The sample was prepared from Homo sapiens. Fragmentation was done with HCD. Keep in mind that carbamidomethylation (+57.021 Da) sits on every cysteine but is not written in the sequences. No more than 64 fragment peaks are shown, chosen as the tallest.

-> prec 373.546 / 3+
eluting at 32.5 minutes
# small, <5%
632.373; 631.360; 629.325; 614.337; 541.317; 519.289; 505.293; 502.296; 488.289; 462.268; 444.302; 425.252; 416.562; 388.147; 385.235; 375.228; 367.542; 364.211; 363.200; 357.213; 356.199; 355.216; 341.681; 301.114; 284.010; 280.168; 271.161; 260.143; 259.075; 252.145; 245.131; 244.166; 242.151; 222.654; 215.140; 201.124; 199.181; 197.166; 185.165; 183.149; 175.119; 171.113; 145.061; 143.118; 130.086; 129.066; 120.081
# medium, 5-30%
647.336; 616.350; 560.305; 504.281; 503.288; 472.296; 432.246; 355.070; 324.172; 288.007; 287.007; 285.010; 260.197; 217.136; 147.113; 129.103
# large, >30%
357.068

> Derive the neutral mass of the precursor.
(m/z − 1.00728) × 3 = 1117.616 Da.

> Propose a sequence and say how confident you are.
KMLVSGAGDIK
Est. probability: 99%

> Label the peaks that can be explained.
y1-H2O 129.103, y1-NH3 130.086, y1 147.113, y5 2+ 252.145, b2 260.143, y2 260.197, b5-H2O 2+ 271.161, b5 2+ 280.168, int(GAGD) 301.114, y7 2+ 324.172, b3-H2O 355.216, b3-NH3 356.199, y3-H2O 357.213, precursor-H2O 3+ 367.542, y3 375.228, y4 432.246, a4 444.302, b4 472.296, y5 503.288, b5-H2O 541.317, y6 560.305, b6 616.350, y7-H2O 629.325, y7 647.336

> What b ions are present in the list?
b2, b4, b5 and b6.

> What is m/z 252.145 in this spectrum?
It is y5 2+ at m/z 252.145: the last 5 residues (AGDIK), charge 2+.

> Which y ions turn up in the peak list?
y1, y2, y3, y4, y5, y6 and y7.

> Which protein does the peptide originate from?
T-complex protein 1 subunit zeta (CCT6A, P40227), residues 45 to 55 (shared; other genes: 1).